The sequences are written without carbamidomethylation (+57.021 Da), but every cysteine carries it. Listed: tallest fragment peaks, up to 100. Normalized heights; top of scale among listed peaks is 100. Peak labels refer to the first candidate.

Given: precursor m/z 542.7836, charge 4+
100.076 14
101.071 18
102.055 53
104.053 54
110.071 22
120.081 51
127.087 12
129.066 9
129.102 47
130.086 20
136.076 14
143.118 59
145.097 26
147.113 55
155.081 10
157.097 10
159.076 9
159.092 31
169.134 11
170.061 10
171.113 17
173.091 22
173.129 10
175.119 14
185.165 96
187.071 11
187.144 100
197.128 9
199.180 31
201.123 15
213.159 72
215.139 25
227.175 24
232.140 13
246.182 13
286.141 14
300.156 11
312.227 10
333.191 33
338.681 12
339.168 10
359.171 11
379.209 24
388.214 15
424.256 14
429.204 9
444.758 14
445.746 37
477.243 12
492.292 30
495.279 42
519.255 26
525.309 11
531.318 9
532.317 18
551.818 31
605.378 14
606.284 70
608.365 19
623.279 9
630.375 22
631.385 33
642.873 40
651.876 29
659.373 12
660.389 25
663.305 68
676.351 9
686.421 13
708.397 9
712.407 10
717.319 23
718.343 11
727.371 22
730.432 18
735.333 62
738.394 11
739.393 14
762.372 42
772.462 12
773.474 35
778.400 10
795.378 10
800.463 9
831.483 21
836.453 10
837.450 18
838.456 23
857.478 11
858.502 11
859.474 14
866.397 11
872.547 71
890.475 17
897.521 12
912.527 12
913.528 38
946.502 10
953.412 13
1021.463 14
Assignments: {"147.113": "y(1)", "333.191": "y(2)", "519.255": "y(4)", "606.284": "y(5)", "735.333": "y(6)", "953.412": "y(8)", "215.139": "b(2)", "890.475": "b(8)", "445.746": "b(8)(2+)", "495.279": "b(9)(2+)", "551.818": "b(10)(2+)", "608.365": "b(11)(2+)", "651.876": "b(12)(2+)", "129.102": "y(1)-H2O", "130.086": "y(1)-NH3", "717.319": "y(6)-H2O", "359.171": "y(6)-H2O(2+)", "197.128": "b(2)-H2O", "642.873": "b(12)-H2O(2+)", "708.397": "b(13)-H2O(2+)", "187.144": "a(2)", "102.055": "E immonium", "104.053": "M immonium", "110.071": "H immonium", "159.092": "W immonium"}
Ranked matches:
1. TIGVRPEHVLLSMESGEWK | 99%
Mods: none
Formula: C96H154N26O29S
Calculated mass: 2167.1096 Da
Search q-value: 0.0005
Neutral mass: 2167.105 Da
Specificity: one end was not made by the enzyme

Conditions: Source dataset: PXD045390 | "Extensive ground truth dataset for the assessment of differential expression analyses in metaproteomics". The digestion used trypsin. Precursors were fragmented using HCD; instrument: Orbitrap Exploris 480.